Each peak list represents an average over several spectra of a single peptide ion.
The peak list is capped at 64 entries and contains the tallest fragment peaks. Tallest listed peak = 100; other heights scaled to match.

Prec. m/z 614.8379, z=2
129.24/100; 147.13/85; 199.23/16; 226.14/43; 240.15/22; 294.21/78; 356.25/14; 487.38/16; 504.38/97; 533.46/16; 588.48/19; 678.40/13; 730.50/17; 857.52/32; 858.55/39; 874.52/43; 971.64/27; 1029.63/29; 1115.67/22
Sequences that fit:
1) LSGPQQNPLFK - 99%
Monoisotopic mass: 1227.6612 Da
Intensity explained: 72%
Order taken from the database: S2-G3, Q5-N7, P8-L9
Peak labels: 147.13 (y1), 294.21 (y2), 504.38 (y4), 874.52 (y7), 971.64 (y8), 1115.67 (y10), 129.24 (y1-H2O), 487.38 (y4-NH3), 857.52 (y7-NH3), 240.15 (b3-H2O)

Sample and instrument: Taxonomy: Zea mays. The fragments were produced by HCD. Expect fragment mass errors of up to 0.5 m/z.